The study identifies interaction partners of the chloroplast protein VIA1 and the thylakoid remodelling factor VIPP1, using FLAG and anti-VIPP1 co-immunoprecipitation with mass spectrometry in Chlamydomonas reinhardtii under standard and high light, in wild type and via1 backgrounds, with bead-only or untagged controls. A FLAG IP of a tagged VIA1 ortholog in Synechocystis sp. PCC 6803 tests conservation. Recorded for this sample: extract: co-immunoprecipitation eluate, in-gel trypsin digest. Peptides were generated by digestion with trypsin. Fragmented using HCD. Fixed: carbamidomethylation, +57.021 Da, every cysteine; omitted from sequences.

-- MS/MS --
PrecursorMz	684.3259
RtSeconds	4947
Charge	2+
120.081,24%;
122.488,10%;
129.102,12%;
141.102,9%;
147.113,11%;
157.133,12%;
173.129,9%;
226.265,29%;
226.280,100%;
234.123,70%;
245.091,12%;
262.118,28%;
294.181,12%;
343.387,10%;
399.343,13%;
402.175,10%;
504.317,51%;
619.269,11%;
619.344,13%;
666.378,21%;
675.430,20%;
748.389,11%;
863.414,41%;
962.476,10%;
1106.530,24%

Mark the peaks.
147.113 (y1), 294.181 (y2), 504.317 (y4), 619.344 (y5), 748.389 (y6), 863.414 (y7), 962.476 (y8), 1106.530 (y10), 262.118 (b2), 129.102 (y1-H2O), 245.091 (b2-NH3), 234.123 (a2), 120.081 (imm(F))

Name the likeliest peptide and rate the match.
NFGSVN(deam)EDPIFK
Confidence: 99%